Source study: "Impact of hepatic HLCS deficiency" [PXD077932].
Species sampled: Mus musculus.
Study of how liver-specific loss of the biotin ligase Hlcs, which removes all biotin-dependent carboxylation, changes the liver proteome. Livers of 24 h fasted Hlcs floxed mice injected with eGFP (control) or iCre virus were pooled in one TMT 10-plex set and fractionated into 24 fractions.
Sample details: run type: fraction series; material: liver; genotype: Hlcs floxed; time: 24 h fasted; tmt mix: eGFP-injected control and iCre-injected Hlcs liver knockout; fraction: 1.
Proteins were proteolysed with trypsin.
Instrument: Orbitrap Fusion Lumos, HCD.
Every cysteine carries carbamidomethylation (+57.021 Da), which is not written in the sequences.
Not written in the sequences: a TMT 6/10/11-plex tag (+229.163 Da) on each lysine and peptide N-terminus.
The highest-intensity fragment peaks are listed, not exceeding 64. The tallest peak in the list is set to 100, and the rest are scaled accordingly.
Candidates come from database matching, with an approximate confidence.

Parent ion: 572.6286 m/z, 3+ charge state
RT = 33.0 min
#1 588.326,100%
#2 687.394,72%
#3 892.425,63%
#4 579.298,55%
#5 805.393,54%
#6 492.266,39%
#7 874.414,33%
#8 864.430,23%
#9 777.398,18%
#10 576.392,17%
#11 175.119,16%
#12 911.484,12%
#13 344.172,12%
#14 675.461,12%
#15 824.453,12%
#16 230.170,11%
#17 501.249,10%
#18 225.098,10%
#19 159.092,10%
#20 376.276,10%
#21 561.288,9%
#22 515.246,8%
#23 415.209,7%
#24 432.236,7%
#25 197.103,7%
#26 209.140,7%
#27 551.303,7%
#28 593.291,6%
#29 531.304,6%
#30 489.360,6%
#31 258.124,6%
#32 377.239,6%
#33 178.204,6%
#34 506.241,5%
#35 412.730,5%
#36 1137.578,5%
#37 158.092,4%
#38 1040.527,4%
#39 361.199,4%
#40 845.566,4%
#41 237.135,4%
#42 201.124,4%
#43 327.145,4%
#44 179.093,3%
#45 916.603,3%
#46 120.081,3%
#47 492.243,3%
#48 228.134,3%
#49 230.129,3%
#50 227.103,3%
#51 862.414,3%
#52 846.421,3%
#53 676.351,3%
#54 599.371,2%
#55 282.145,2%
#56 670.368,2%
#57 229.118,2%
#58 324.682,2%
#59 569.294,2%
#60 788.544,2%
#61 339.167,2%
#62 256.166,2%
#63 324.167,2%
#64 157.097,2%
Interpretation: FDSPESHVGVAWR
Probability correct: 0.99
Modified residues: only the fixed ones
Chemical formula: C75[13C]4H115N20[15N]O22
Theoretical neutral mass: 1714.8630 Da
Precursor error: +0.6 ppm
Intensity explained: 87%
Bonds covered: 12 of 12
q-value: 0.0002
Taxon: Mus musculus
Order not shown by the fragments: none
Peak assignments: 120.081 immonium F; 157.097 int. VG; 158.092 y1-NH3; 159.092 immonium W; 175.119 y1; 197.103 int. SH-CO; 209.140 int. HV-CO; 225.098 int. SH; 227.103 int. PE; 228.134 int. GVA; 230.129 int. AW-CO; 230.170 whole tag; 237.135 int. HV; 256.166 int. VGV; 258.124 int. AW; 324.167 int. SHV; 344.172 y2-NH3; 361.199 y2; 377.239 b1; 412.730 y7²⁺; 415.209 y3-NH3; 432.236 y3; 492.266 b2; 506.241 b7-H2O²⁺; 515.246 b7²⁺; 531.304 y4; 551.303 a3; 561.288 b3-H2O; 569.294 y10²⁺; 579.298 b3; 588.326 y5; 593.291 b9²⁺; 670.368 y6-NH3; 676.351 b4; 687.394 y6; 777.398 a5; 805.393 b5; 824.453 y7; 864.430 a6; 874.414 b6-H2O; 892.425 b6; 911.484 y8; 1040.527 y9; 1137.578 y10